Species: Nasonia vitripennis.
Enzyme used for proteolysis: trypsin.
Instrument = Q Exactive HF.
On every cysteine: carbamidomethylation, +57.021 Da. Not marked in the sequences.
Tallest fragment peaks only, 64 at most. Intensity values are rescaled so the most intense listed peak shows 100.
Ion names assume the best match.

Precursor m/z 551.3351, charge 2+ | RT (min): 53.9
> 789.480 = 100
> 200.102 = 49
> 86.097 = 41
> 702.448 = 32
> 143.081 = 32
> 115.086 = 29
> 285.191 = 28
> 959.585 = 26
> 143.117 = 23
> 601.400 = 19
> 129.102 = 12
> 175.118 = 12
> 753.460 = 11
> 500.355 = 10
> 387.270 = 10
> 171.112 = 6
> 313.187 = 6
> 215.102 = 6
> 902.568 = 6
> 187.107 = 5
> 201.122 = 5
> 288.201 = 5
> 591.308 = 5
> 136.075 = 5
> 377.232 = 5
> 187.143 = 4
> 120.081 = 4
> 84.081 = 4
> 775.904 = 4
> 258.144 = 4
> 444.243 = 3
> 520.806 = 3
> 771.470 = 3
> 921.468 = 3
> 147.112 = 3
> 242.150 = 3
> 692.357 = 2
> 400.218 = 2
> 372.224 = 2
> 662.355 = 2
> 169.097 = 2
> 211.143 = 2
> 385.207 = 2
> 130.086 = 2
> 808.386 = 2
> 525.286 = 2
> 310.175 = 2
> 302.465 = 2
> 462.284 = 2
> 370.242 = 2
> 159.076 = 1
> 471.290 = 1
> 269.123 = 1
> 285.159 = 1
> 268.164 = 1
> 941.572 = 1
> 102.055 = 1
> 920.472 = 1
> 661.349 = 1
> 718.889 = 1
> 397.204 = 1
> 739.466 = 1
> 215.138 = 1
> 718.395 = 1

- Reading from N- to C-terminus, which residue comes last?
  Arginine [R].

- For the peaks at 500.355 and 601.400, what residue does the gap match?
  Difference 101.045, in line with threonine (T) (residue mass 101.048).

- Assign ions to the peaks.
  175.118	y1 +R
288.201	y2 +I
387.270	y3 +V
500.355	y4 +I
601.400	y5 +T
702.448	y6 +T
789.480	y7 +S
902.568	y8 +L
959.585	y9 +G
143.081	b2 +AA
200.102	b3 +G
313.187	b4 +L
400.218	b5 +S
370.242	y3-NH3
771.470	y7-H2O
941.572	y9-H2O
471.290	y9-H2O 2+
115.086	a2
285.191	a4
372.224	a5
143.117	internal GL-CO
171.112	internal GL
187.143	internal TI-CO
201.122	internal LS
215.138	internal TI
242.150	internal AGL
258.144	internal GLS
86.097	L/I immonium

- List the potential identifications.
  AAGLSTTIVIR (almost certain)
Likely interfering peptide: VDISSVKLDTPPSYK, charge 3, m/z 550.30; its peaks: y1 147.112, b2 215.102, y2 310.175, y3 397.204, y5 591.308, y6 692.357, y8 920.472